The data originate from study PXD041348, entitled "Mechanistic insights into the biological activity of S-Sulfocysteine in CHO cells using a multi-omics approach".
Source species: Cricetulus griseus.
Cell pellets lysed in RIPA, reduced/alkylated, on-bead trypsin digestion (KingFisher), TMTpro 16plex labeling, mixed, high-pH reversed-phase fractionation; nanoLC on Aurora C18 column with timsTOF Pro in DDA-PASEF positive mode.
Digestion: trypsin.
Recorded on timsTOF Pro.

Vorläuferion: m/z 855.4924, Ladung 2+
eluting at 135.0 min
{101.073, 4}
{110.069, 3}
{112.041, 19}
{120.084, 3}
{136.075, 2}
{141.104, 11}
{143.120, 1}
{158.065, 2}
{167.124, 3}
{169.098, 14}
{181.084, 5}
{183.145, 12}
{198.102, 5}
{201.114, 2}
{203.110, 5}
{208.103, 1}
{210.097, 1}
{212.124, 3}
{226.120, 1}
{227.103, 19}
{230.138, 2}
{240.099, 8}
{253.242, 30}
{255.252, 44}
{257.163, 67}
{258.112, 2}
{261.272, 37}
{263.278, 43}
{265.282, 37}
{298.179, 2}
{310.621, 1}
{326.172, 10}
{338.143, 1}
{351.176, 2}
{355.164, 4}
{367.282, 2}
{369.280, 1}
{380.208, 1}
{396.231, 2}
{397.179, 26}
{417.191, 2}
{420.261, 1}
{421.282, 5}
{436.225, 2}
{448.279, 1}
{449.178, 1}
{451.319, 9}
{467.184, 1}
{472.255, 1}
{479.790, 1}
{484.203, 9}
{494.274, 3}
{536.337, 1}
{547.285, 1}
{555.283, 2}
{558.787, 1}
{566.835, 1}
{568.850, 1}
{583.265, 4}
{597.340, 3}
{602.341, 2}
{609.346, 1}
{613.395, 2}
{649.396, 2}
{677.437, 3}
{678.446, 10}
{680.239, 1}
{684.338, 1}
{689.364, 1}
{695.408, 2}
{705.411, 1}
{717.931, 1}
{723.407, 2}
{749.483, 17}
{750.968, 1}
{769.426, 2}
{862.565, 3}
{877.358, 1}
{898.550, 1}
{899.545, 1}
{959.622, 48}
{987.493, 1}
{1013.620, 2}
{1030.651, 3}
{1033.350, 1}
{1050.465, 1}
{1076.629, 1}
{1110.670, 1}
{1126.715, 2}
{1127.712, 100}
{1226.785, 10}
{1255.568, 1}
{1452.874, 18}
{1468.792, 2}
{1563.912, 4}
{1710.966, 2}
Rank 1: [Acetyl]-SQPEVPAPLANLK[TMTpro]
Conf.: confident
Formula: C71[13C]7H129N17[15N]2O23 | Precursor mass error: +1.1 ppm | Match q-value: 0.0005 | Neutral mass: 1708.970 Da
What each peak is:
* 240.099 = b2-H2O
* 258.112 = b2
* 326.172 = internal-PEV
* 355.164 = b3
* 451.319 = y1
* 467.184 = b4-NH3
* 484.203 = b4
* 583.265 = b5
* 678.446 = y3
* 717.931 = y11-H2O 2+
* 749.483 = y4
* 862.565 = y5
* 959.622 = y6
* 1013.620 = y7-NH3
* 1030.651 = y7
* 1110.670 = y8-NH3
* 1127.712 = y8
* 1226.785 = y9
* 1452.874 = y11
* 1563.912 = y12-NH3